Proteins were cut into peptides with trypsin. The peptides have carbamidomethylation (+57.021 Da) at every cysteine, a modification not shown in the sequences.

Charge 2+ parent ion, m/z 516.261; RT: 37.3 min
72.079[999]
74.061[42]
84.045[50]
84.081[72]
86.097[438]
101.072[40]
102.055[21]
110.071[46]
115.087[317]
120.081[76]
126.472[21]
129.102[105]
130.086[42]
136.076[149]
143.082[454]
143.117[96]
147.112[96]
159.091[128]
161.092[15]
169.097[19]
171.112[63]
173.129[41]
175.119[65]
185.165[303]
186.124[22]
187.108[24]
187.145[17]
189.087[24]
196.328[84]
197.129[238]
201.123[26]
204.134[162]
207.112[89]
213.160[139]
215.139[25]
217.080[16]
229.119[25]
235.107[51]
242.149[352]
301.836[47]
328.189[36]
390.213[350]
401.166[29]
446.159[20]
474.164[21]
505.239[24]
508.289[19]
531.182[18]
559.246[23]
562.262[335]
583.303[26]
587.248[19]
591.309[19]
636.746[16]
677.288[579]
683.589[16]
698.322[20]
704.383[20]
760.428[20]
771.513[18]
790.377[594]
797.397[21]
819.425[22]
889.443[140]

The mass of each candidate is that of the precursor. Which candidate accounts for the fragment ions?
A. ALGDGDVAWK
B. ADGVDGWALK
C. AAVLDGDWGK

The answer is C. Matched b and y ions stand at 3 for A, 1 for B and 10 for C.

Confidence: almost certain
Ions assigned: 147.112 is y1 +K | 204.134 is y2 +G | 390.213 is y3 +W | 505.239 is y4 +D | 562.262 is y5 +G | 677.288 is y6 +D | 790.377 is y7 +L | 889.443 is y8 +V | 143.082 is b2 +AA | 242.149 is b3 +V | 129.102 is y1-H2O | 130.086 is y1-NH3 | 186.124 is y2-H2O | 187.108 is y2-NH3 | 115.087 is a2 | 143.117 is int. AV-CO | 171.112 is int. AV | 185.165 is int. VL-CO | 201.123 is int. LD-CO | 213.160 is int. VL | 229.119 is int. LD | 328.189 is int. VLD | 401.166 is int. LDGD | 474.164 is int. DGDW | 72.079 is immonium V | 84.081 is immonium K-NH3 | 86.097 is immonium L/I | 159.091 is immonium W